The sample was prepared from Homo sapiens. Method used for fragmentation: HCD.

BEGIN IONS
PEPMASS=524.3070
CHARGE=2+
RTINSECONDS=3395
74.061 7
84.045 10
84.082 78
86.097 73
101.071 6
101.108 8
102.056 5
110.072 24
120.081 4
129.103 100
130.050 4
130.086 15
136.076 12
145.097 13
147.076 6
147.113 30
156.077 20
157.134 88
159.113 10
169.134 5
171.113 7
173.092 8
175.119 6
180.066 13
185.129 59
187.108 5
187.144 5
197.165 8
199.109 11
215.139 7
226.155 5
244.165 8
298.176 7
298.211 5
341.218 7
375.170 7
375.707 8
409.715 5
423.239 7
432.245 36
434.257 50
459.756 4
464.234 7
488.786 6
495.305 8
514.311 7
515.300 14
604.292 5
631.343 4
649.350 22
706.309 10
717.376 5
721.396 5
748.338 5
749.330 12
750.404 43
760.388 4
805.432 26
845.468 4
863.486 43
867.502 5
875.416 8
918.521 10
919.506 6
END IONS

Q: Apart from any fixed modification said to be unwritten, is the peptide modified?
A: No modifications to list.

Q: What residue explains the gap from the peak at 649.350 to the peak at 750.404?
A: The gap is 101.054, which matches threonine (T), residue mass 101.048.

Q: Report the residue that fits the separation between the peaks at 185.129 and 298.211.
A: gap=113.082; residue=leucine or isoleucine (L/I); residue mass=113.084

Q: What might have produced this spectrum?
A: AILTGKTTDK
How sure: confident, 99%

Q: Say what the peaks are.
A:
m/z 74.061: T immonium
m/z 84.082: K-NH3 immonium
m/z 86.097: L/I immonium
m/z 101.108: K immonium
m/z 129.103: y1-H2O
m/z 130.086: y1-NH3
m/z 147.113: y1
m/z 157.134: a2
m/z 185.129: b2
m/z 187.144: internal LT-CO
m/z 215.139: internal LT
m/z 298.211: b3
m/z 375.707: y7++
m/z 423.239: y8-H2O++
m/z 432.245: y8++
m/z 464.234: y4
m/z 488.786: y9++
m/z 515.300: prec-H2O++
m/z 631.343: y6-H2O
m/z 649.350: y6
m/z 750.404: y7
m/z 845.468: y8-H2O
m/z 863.486: y8